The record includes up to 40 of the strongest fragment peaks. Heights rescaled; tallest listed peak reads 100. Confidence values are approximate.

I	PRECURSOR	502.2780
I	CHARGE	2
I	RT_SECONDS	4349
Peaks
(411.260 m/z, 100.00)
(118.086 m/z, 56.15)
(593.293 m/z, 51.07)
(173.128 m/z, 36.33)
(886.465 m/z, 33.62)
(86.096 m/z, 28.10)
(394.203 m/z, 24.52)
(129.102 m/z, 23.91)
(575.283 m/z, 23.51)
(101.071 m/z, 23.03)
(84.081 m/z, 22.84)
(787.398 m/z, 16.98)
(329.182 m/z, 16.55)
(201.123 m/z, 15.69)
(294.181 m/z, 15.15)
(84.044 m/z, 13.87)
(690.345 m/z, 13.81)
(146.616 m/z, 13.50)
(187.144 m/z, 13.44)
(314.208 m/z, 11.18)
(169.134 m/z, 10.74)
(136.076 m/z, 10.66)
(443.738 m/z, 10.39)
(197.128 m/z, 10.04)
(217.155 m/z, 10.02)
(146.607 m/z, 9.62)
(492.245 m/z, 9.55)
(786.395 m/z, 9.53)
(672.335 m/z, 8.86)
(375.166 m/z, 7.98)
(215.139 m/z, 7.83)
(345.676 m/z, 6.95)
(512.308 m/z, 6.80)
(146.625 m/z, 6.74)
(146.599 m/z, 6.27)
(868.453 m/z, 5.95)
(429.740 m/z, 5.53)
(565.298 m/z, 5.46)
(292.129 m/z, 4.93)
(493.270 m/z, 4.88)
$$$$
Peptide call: SLQYTPPVV - 99%
Modifications: none
Formula: C47H74N10O14
Calculated mass: 1002.5386 Da
Precursor mass error: +2.8 ppm
Source protein: Cyclin-T1 (CCNT1, O60563)
Residues: 188-196
Protein's organism: Homo sapiens
Precursor neutral mass: 1002.541 Da
What each peak is:
84.044  Q-NH3 immonium
86.096  L/I immonium
101.071  Q immonium
118.086  y1
136.076  Y immonium
169.134  PV-CO internal
173.128  a2
197.128  PV internal
201.123  b2
217.155  y2
292.129  QY internal
294.181  PPV internal
314.208  y3
329.182  b3
411.260  y4
492.245  b4
493.270  parent-H2O^2
512.308  y5
565.298  a5
575.283  b5-H2O
593.293  b5
672.335  b6-H2O
690.345  b6
787.398  b7
868.453  b8-H2O
886.465  b8

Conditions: The origin of the sample is Homo sapiens. Experimental condition: run type: fraction series; strain: SK-N-MC expressing HLA-A*02:01; material: cells; health: Ewing sarcoma; treatment: interferon gamma; dose: 100 IU/mL; time: 24 h; extract: HLA class I peptides (bb7.2 immunoprecipitation); fraction: 8. Keep in mind that nobody digested this sample with a protease before measuring it. Spectra were acquired by HCD fragmentation; the instrument was Orbitrap Fusion.